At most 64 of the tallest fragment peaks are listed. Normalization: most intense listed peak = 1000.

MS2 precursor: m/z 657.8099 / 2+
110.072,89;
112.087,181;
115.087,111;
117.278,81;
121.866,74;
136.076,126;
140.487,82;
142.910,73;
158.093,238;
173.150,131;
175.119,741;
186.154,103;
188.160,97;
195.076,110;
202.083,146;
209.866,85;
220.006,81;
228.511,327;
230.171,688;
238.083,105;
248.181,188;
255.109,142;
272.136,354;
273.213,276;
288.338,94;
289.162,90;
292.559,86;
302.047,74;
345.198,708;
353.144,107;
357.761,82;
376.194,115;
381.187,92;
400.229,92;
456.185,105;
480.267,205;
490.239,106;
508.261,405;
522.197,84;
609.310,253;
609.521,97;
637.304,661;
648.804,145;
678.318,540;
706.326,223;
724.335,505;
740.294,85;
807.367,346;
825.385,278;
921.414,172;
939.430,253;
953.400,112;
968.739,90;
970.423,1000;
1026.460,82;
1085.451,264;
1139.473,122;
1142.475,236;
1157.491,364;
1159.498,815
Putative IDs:
#1 [+229.1629]-DYESTNSNR (prob. 99%)
Calculated mass: 1313.6051 Da | Mass error: +0.1 ppm | Matched intensity: 63% | Bonds covered: 8 of 8 | Protein match: Tricalbin-2 (TCB2, P48231) | Protein's organism: Saccharomyces cerevisiae | Order taken from the database: none
Peak identities: y_1 at 175.119 | y_2 at 289.162 | y_3 at 376.194 | y_4 at 490.239 | y_6 at 678.318 | y_7 at 807.367 | y_8 at 970.423 | b_1 at 345.198 | b_2 at 508.261 | b_3 at 637.304 | b_4 at 724.335 | b_5 at 825.385 | b_6 at 939.430 | b_7 at 1026.460 | y_1-NH3 at 158.093 | y_2-NH3 at 272.136 | y_8-NH3 at 953.400 | b_4-H2O at 706.326 | b_6-H2O at 921.414 | a_2 at 480.267 | a_3 at 609.310 | parent-H2O²⁺ at 648.804 | internal-NS at 202.083 | immonium R-NH3 at 112.087 | immonium Y at 136.076 | cleaved tag at 230.171

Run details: Taxonomy: Saccharomyces cerevisiae. Conditions of this sample: strain: BY4743 (diploid); material: isolated nuclei. Cleavage enzyme: trypsin. Mass spectrometer: Q Exactive.